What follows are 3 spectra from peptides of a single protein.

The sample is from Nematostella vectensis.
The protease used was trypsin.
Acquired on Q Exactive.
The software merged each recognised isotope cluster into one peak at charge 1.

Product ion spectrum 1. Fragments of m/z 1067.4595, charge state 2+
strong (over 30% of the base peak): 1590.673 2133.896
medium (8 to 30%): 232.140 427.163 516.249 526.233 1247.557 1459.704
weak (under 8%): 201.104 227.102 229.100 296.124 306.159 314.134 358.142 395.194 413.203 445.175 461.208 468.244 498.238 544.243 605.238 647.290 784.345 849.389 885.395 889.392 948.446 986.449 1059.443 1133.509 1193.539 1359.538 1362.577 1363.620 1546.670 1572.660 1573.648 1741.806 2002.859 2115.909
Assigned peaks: 232.140 = y2+ +GR | 461.208 = y4+ +ND | 647.290 = y5+ +W | 784.345 = y6+ +H | 885.395 = y7+ +T | 986.449 = y8+ +T | 1133.509 = y9+ +F | 1247.557 = y10+ +N | 1362.577 = y11+ +D | 1590.673 = y13+ +PM | 2002.859 = y17+ | 229.100 = b2+ +MP | 358.142 = b3+ +E | 445.175 = b4+ +S | 544.243 = b5+ +V | 1572.660 = y13-H2O+ | 1573.648 = y13-NH3+ | 427.163 = b4-H2O+ | 526.233 = b5-H2O+ | 201.104 = a2+ | 516.249 = a5+ | 2133.896 = p+ | 227.102 = internal PE | 296.124 = internal PES-H2O | 314.134 = internal PES | 413.203 = internal PESV | 605.238 = internal PMDNF
Likeliest peptide: MPESVPMDNFTTHWNDGR
Probability: 99%
Close rivals: n/a

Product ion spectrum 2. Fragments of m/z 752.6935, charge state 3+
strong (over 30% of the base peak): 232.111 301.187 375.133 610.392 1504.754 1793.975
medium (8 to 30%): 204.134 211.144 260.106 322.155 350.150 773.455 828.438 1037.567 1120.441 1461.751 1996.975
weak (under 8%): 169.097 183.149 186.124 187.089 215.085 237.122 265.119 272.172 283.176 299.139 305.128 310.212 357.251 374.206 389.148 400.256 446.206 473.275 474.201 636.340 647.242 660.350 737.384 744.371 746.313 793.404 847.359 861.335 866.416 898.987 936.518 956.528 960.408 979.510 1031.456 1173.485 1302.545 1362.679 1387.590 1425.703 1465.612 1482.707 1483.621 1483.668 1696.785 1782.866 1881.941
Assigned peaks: 204.134 = y2+ +GK | 301.187 = y3+ +P | 400.256 = y4+ +V | 610.392 = y6+ +PL | 773.455 = y7+ +Y | 936.518 = y8+ +Y | 1037.567 = y9+ +T | 1425.703 = y12+ +C(+57.02)EV | 1782.866 = y16+ | 1881.941 = y17+ +V | 1996.975 = y18+ +D | 260.106 = b2+ +C(+57.02)V | 375.133 = b3+ +D | 474.201 = b4+ +V | 1120.441 = b10+ | 1483.621 = b13+ +VTY | 186.124 = y2-H2O+ | 283.176 = y3-H2O+ | 1302.545 = b12-H2O+ | 1465.612 = b13-H2O+ | 232.111 = a2+ | 446.206 = a4+ | 183.149 = internal PL-CO | 211.144 = internal PL | 237.122 = internal TY-CO | 265.119 = internal TY | 310.212 = internal PLV | 374.206 = internal YPL | 389.148 = internal C(+57.02)EV | 473.275 = internal YPLV
Likeliest peptide: C(+57.02)VDVGDGKC(+57.02)EVTYYPLVPGK
Probability: 99%
Close rivals: n/a

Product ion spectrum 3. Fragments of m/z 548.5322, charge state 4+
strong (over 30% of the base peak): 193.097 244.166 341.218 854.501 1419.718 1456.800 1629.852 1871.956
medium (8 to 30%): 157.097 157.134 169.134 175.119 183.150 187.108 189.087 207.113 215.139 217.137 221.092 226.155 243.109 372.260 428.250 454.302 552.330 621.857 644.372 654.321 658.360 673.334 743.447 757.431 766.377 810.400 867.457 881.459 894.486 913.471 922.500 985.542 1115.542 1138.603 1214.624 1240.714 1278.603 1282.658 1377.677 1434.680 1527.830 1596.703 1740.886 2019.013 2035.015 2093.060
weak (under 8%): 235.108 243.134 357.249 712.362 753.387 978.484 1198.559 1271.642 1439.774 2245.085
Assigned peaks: 244.166 = y2+ +PK | 341.218 = y3+ +P | 428.250 = y4+ +S | 658.360 = y6+ +MV | 757.431 = y7+ +V | 894.486 = y8+ +H | 1138.603 = y10+ +PF | 1282.658 = y12+ +GS | 1419.718 = y13+ +H | 1629.852 = y15+ +PI | 1871.956 = y18+ +GGQ | 2035.015 = y19+ +Y | 157.097 = b2+ +VG | 1434.680 = b14+ | 226.155 = y2-H2O+ | 1740.886 = y16-NH3+ | 187.108 = internal VS | 193.097 = internal GY-CO | 221.092 = internal GY | 243.109 = internal GGQ
Likeliest peptide: VGYGGQPIHGSPFHVMVSPPK
Probability: 99%
Close rivals: n/a

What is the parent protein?
Calponin-homology (CH) domain-containing protein (NEMVEDRAFT_v1g239614, A7RNL3).